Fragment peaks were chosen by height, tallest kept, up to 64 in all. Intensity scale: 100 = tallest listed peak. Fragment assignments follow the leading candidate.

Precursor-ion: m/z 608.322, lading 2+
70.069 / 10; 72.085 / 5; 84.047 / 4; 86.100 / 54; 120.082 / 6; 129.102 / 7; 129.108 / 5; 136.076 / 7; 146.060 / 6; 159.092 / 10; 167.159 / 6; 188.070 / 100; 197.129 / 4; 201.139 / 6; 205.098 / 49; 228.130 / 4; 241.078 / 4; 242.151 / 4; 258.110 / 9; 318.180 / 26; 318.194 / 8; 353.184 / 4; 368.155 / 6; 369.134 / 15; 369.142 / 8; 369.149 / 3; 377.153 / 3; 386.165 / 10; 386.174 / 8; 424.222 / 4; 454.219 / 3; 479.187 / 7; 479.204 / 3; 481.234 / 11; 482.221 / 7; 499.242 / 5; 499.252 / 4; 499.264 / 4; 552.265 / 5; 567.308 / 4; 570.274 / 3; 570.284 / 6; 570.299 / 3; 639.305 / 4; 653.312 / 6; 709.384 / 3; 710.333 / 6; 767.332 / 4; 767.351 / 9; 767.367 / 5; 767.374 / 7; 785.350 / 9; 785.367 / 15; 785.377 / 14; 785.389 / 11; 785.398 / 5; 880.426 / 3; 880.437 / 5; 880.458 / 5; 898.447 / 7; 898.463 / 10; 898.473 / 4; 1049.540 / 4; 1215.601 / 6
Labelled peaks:
- y1, 205.10
- y2, 318.18
- b2, 258.11
- b3, 386.17
- b4, 499.25
- b5, 570.28
- b8, 785.38
- b9, 898.46
- b2-NH3, 241.08
- b3-H2O, 368.16
- b3-NH3, 369.14
- b4-H2O, 481.23
- b4-NH3, 482.22
- b7-H2O, 710.33
- b8-H2O, 767.37
- b9-H2O, 880.46
- immonium W, 159.09
Best candidate: QEQLATGGILW
Confidence: 0.99
Elemental formula: C55H86N14O17; Calculated monoisotopic mass: 1214.6295 Da; Intensity explained: 31%; Backbone bonds with an ion: 7 of 10; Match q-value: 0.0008; Protein's organism: Homo sapiens; Stretches of unproven order: Q1-E2, T6-G8

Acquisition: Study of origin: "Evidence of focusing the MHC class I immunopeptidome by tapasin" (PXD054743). The sample analysed here came from Homo sapiens. Conditions of this sample: strain: LCL 721.220; material: B-lymphoblast cell line; genotype: HLA-B*44:02 with tapasin; extract: MHC class I immunoaffinity purified peptides, acid eluted; fraction: 8. Note that the peptides were measured with no protease digestion. Source instrument: TripleTOF 5600.